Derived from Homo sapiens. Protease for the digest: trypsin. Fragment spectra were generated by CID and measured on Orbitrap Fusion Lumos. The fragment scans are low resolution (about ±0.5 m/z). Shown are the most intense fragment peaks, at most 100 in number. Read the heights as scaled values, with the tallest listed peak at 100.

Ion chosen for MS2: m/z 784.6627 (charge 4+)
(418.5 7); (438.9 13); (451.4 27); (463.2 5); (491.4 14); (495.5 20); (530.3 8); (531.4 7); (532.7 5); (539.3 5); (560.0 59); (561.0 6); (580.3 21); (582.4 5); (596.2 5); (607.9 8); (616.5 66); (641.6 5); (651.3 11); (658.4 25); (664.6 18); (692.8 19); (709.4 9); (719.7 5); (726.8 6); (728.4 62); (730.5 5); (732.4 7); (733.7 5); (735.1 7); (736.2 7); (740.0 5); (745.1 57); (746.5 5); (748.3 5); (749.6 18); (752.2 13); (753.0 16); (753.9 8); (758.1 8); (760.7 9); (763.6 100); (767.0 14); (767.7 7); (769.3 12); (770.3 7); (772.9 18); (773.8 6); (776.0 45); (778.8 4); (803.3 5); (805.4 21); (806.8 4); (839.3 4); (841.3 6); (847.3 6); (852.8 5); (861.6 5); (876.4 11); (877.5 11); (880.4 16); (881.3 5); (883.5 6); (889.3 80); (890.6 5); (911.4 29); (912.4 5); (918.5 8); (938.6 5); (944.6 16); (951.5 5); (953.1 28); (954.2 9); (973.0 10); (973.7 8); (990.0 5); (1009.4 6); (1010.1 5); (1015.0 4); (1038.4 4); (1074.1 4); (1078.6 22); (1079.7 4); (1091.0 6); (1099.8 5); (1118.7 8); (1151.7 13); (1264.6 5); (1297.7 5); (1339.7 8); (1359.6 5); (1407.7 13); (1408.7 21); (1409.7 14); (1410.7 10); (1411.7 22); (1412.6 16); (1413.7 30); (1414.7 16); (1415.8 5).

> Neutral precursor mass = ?
It comes to 3134.622 Da, via (m/z − 1.00728) × 4.

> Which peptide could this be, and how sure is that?
#1 [+304.2071]-TQDGVALEIQPLNSQEGIDNEEK[+304.2071] 0.99

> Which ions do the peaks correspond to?
| m/z | ion |
|---|---|
| 451.4 | y1 |
| 560.0 | b8++ |
| 580.3 | y2 |
| 616.5 | b9++ |
| 709.4 | y3 |
| 805.4 | b5 |
| 876.4 | b6 |
| 889.3 | y13++ |
| 938.6 | y5 |
| 953.1 | y14++ |
| 1074.1 | y16++ |
| 1118.7 | b8 |
| 1359.6 | b10 |

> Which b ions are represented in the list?
b5, b6, b8, b9 and b10.

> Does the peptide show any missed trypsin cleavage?
It has none.

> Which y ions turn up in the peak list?
y1, y2, y3, y5, y13, y14 and y16.